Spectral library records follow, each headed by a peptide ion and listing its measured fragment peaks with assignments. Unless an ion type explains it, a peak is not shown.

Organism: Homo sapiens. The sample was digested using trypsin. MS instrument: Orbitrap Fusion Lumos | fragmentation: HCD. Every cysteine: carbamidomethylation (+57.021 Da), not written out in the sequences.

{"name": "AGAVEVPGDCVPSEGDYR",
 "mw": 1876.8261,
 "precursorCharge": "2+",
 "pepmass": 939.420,
 "peaks": [[129.066, 1, "b2"], [143.118, 2, "internal AV-CO"], [155.081, 2, "internal PG"], [171.113, 2, "internal AV"], [175.119, 2, "y1"], [200.103, 10, "b3"], [201.123, 1, "internal VE-CO"], [228.134, 3, "internal GAV"], [229.118, 5, "internal VE"], [254.150, 4, "internal VPG"], [270.108, 3, "internal PGD"], [271.176, 10, "a4"], [299.171, 11, "b4"], [300.155, 4, "internal AVE"], [328.186, 3, "internal VEV"], [338.182, 24, "y2"], [357.177, 5, "internal GAVE"], [383.192, 4, "internal EVPG"], [400.219, 8, "a5"], [410.203, 10, "b5-H2O"], [428.213, 28, "b5"], [430.138, 2, "internal PGDC"], [499.287, 6, "a6"], [509.272, 2, "b6-H2O"], [510.230, 5, "y4"], [527.282, 10, "b6"], [529.207, 5, "internal PGDCV"], [676.282, 10, "y12^2"], [676.783, 10, "y12^2 13C"], [725.815, 3, "y13^2"], [726.314, 4, "y13^2 13C"], [806.330, 1, "y7-NH3"], [823.357, 22, "y7"], [922.424, 2, "y8"], [1082.454, 9, "y9"], [1197.479, 2, "y10"], [1198.485, 2, "y10 13C"], [1254.502, 5, "y11"], [1333.544, 2, "y12-H2O"], [1334.539, 3, "y12-NH3"], [1351.554, 95, "y12"], [1352.557, 100, "y12 13C"], [1450.622, 5, "y13"], [1451.626, 8, "y13 13C"], [1579.665, 4, "y14"], [1580.666, 7, "y14 13C"]]}
ID confidence: 0.99

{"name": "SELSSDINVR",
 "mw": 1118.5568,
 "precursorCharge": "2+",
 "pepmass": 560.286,
 "peaks": [[173.128, 5, "internal LS-CO"], [175.119, 10, "y1"], [189.087, 36, "a2"], [199.071, 2, "b2-H2O"], [201.123, 8, "internal LS"], [217.082, 67, "b2"], [274.187, 2, "y2"], [312.155, 2, "b3-H2O"], [330.166, 8, "b3"], [388.230, 6, "y3"], [399.186, 2, "b4-H2O"], [417.198, 3, "b4"], [443.243, 3, "y8-H2O^2"], [452.248, 3, "y8^2"], [501.314, 16, "y4"], [616.341, 13, "y5"], [703.372, 43, "y6"], [772.393, 5, "y7-H2O"], [790.404, 100, "y7"], [885.476, 3, "y8-H2O"], [903.488, 65, "y8"], [1014.520, 2, "y9-H2O"]]}
ID confidence: 0.99